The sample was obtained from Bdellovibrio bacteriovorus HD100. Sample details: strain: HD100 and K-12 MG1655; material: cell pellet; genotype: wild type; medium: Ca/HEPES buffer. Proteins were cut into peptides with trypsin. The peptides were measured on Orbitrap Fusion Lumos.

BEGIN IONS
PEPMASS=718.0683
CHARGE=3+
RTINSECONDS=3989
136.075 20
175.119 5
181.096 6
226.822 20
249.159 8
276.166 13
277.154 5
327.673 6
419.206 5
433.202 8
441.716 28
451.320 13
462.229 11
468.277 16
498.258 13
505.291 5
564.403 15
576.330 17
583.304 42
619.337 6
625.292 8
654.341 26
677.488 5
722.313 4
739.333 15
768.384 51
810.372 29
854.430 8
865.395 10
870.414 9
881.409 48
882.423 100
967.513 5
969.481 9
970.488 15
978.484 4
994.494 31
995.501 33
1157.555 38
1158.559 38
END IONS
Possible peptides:
#1 [+304.2071]-AEAPM[+15.9949]GQDGVQAILK[+304.2071]: high
Modifications: a TMTpro tag on the N-terminus, oxidation on M5 and a TMTpro tag on K15
Formula: C81[13C]14H160N20[15N]4O29S
Intensity explained: 7%
Bond coverage: 5 of 14
From protein: Chromosome partition protein Smc (smc, Q6MNS9)
Species: Bdellovibrio bacteriovorus
Neutral mass: 2151.183 Da
Marked peaks:
* 451.320 = y1
* 505.291 = b2
* 564.403 = y2
* 576.330 = b3
* 677.488 = y3
Further peaks fit a co-eluting peptide: [+304.2071]-YDANNIYLAANYGETR (3+, m/z 718.03): y1 175.119, y2 276.166, y4 462.229, b2 583.304, y5 625.292, b3 654.341, y6 739.333, b4 768.384, y7 810.372, y8 881.409, b5 882.423, y9 994.494, y10 1157.555